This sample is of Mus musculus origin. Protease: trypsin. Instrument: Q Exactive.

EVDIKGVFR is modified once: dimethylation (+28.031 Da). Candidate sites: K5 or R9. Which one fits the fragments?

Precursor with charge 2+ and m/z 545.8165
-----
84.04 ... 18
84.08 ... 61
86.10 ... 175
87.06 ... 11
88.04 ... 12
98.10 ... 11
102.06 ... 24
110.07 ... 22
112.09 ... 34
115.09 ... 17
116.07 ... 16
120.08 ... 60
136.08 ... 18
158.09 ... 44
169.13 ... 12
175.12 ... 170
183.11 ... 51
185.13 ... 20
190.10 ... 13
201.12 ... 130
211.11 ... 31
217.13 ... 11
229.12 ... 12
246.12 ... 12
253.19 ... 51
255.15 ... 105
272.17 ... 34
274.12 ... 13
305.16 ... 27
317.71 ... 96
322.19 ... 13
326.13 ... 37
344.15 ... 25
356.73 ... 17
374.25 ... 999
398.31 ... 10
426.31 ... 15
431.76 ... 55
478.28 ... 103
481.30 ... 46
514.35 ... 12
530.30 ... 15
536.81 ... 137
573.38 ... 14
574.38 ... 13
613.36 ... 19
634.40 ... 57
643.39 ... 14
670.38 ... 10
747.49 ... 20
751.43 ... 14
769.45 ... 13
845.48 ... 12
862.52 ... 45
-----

Result: site K5, EVDIK[+28.0313]GVFR. A modification at K5 accounts for y1 at 175.12, y4 at 478.28 and b5 at 613.36, whereas one at R9 does not.

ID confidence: 0.90
Fragment ions:
  374.25 y6 2+
  86.10 immonium L/I
  175.12 y1
  536.81 precursor-H2O 2+
  201.12 a2
  478.28 y4
  317.71 y5 2+
  120.08 immonium F
  634.40 y5
  431.76 y7 2+
  481.30 y8 2+
  862.52 y7
  158.09 y1-NH3
  326.13 b3-H2O
  112.09 immonium R-NH3
  211.11 b2-H2O
  305.16 y2-NH3
  344.15 b3
  102.06 a1
  747.49 y6
  613.36 b5
  84.04 immonium E-H2O
  426.31 IK[+28.0313]GV internal
  751.43 b7-H2O
  322.19 y2
  769.45 b7
  229.12 b2
  88.04 immonium D
  845.48 y7-NH3
  670.38 b6